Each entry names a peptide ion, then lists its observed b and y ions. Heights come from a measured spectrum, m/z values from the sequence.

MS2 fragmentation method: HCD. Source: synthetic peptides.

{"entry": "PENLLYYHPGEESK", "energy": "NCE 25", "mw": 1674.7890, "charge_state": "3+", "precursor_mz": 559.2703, "mz": [147.113, 227.103, 234.145, 323.656, 341.146, 363.187, 392.185, 454.230, 473.717, 515.753, 549.251, 555.249, 567.314, 611.791, 646.304, 657.312, 668.333, 721.833, 725.354, 730.377, 765.349, 783.363, 789.875, 893.440, 946.427, 1030.499, 1109.490, 1222.574], "I": [50, 360, 370, 170, 200, 30, 120, 150, 70, 350, 60, 260, 120, 360, 999, 40, 200, 310, 699, 150, 60, 150, 440, 130, 120, 50, 150, 80], "ion": ["y1", "b2", "y2", "y6++", "b3", "y3", "y7++", "b4", "y8++", "b8++", "y5", "y9++", "b5", "y10++", "y6", "b11++", "y11++", "b12++", "y12++", "b6", "b13++", "y7", "y13++", "b7", "y8", "b8", "y9", "y10"]}

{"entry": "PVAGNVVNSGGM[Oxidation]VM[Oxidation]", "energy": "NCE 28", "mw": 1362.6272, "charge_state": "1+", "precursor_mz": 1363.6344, "mz": [265.122, 268.166, 412.157, 439.230, 469.179, 526.200, 538.298, 613.232, 637.367, 727.275, 751.410, 826.343, 838.442, 895.463, 925.412, 952.485, 1096.476, 1099.520, 1167.513, 1198.589], "I": [170, 100, 90, 250, 100, 150, 999, 320, 839, 789, 589, 450, 430, 150, 110, 220, 120, 430, 200, 529], "ion": ["y2", "b3", "y3", "b5", "y4", "y5", "b6", "y6", "b7", "y7", "b8", "y8", "b9", "b10", "y9", "b11", "y11", "b12", "y12", "b13"]}

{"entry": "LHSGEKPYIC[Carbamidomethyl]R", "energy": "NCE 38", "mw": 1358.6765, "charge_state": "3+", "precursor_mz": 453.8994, "mz": [175.119, 251.150, 335.150, 338.182, 354.679, 375.201, 418.726, 448.234, 524.246, 555.274, 611.297, 708.350, 836.445, 1022.509, 1109.541], "I": [150, 460, 140, 40, 160, 10, 40, 350, 20, 60, 490, 999, 50, 20, 20], "ion": ["y1", "b2", "y2", "b3", "y5++", "b7++", "y6++", "y3", "b5", "y9++", "y4", "y5", "y6", "y8", "y9"]}